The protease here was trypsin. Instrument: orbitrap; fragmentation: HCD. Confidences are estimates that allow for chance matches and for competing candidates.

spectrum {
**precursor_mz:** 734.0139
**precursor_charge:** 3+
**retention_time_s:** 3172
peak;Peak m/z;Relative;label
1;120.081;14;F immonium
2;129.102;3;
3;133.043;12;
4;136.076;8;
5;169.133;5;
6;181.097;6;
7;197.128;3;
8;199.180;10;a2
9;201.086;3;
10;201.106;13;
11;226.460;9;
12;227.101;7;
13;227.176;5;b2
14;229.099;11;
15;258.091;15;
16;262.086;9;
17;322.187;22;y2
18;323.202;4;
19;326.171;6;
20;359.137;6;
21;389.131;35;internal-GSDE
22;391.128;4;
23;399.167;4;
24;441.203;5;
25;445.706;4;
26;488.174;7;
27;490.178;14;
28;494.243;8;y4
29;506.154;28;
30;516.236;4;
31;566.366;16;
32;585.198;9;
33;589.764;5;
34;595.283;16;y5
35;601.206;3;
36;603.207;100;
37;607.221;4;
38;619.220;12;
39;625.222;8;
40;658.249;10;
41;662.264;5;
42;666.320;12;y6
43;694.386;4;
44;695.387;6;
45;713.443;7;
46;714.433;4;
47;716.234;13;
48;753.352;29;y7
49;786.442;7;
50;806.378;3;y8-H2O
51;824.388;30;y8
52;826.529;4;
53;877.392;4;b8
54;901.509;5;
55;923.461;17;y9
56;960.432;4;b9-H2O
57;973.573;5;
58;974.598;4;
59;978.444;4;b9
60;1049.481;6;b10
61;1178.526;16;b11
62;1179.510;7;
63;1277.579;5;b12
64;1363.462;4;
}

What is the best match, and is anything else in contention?
#1 LLDGSDEFTAEVVASATGDFR (strong)

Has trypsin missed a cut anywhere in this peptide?
Count: 0.

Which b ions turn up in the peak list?
b2, b8, b9, b10, b11 and b12.

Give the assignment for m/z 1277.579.
The peak at m/z 1277.579 is assigned to b12, which represents the first 12 residues (LLDGSDEFTAEV), charge 1+.